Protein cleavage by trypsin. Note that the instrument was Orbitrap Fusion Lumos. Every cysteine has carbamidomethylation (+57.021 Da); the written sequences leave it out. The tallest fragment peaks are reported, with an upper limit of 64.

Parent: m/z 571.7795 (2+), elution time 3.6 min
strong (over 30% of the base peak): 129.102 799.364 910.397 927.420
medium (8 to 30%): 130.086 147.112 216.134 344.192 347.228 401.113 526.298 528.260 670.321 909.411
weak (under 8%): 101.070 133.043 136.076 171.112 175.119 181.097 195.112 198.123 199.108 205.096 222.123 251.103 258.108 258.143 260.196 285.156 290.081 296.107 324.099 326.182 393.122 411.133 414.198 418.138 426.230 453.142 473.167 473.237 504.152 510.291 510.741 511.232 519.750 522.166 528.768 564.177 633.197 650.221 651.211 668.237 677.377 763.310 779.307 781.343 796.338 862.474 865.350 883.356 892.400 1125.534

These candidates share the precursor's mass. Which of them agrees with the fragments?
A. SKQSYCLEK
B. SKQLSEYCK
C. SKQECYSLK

C fits best.

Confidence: 99%
Peak identities: 101.07 Q immonium; 129.10 y1-H2O; 130.09 y1-NH3; 133.04 C(cam) immonium; 136.08 Y immonium; 147.11 y1; 198.12 b2-H2O; 199.11 b2-NH3; 216.13 b2; 251.10 int(YS); 258.11 int(QE); 260.20 y2; 290.08 int(EC); 296.11 int(CY-CO); 324.10 int(CY); 326.18 b3-H2O; 344.19 b3; 347.23 y3; 393.12 int(CYS-H2O); 411.13 int(CYS); 418.14 int(QEC); 453.14 int(ECY); 473.24 b4; 510.29 y4; 519.75 y8-NH3++; 528.26 y8++; 670.32 y5; 779.31 b6-NH3; 799.36 y6; 865.35 b7-H2O; 883.36 b7; 909.41 y7-H2O; 910.40 y7-NH3; 927.42 y7